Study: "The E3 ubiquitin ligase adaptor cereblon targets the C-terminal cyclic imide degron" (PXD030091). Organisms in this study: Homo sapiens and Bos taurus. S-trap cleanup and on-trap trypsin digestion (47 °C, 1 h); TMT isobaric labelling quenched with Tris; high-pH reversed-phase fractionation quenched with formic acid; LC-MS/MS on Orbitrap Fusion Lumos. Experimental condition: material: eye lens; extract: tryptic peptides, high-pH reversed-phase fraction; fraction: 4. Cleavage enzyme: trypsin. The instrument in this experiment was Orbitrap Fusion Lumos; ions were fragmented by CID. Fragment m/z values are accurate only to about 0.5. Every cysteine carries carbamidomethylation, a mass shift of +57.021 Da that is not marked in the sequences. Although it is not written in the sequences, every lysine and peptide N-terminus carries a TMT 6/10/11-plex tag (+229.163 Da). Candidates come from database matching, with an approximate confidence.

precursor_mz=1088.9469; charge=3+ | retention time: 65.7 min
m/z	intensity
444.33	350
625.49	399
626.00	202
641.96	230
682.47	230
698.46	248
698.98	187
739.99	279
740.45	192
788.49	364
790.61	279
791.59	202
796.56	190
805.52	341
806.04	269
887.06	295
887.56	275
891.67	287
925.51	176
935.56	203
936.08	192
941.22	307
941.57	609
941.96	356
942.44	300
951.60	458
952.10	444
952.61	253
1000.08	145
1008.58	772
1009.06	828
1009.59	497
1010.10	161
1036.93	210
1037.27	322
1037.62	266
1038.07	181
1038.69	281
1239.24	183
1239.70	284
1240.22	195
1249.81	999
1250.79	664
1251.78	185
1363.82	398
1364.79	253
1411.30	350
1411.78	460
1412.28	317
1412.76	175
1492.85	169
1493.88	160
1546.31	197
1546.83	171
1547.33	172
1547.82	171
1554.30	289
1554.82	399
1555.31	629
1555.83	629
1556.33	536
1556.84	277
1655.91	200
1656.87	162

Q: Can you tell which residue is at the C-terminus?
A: The residue is lysine (K).

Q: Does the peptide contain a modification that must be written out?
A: Nope.

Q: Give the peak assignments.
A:
444.33: b2
625.49: y7²⁺
641.96: b7²⁺
682.47: y8²⁺
698.46: b8²⁺
788.49: b5
790.61: y3
796.56: b10-H2O²⁺
805.52: b10²⁺
887.06: b11²⁺
891.67: y4
925.51: b6
935.56: y12²⁺
941.57: y18³⁺
951.60: b12²⁺
1008.58: b13²⁺
1038.69: y5
1239.70: y15²⁺
1249.81: y7
1250.79: y7 isotope
1363.82: y8
1364.79: y8 isotope
1411.78: y18²⁺
1492.85: y9
1493.88: y9 isotope
1655.91: y10
1656.87: y10 isotope

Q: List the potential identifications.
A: VDSQEHKITLYENPNFTGKK (almost certain, 99%)

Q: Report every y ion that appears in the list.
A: y3, y4, y5, y7, y8, y9, y10, y12, y15 and y18.

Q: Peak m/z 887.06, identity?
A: The ion b11²⁺ gives the peak at m/z 887.06; it corresponds to the first 11 residues (VDSQEHKITLY), charge 2+.